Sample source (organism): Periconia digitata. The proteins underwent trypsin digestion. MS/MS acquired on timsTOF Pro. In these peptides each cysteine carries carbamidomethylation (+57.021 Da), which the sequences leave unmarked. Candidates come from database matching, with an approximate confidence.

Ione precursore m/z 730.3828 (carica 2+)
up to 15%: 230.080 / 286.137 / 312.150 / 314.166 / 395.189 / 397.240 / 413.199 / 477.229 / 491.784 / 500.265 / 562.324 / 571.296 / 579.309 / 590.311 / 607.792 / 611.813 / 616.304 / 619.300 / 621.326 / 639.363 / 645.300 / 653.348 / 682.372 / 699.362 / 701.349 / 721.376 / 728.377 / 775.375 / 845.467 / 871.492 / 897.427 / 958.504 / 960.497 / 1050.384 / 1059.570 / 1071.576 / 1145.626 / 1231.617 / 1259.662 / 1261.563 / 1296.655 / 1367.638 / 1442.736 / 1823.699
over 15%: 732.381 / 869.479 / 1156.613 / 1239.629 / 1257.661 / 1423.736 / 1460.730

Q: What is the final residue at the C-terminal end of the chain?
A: K, that is, lysine.

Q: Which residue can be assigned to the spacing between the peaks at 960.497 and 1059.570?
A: Difference 99.073, in line with valine (V) (residue mass 99.068).

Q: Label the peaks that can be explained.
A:
mz,ion
619.300,y6
732.381,y7
845.467,y8
960.497,y9
1059.570,y10
1156.613,y11
1257.661,y12
500.265,b5
728.377,b7
286.137,b3-H2O
721.376,precursor-H2O++
413.199,int(TPVD)
653.348,int(PVDIID)

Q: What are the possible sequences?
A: TTTPVDIIDSGVNK (high)

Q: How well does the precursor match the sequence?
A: By calculation the m/z is 730.3856, which means an error of -3.8 ppm.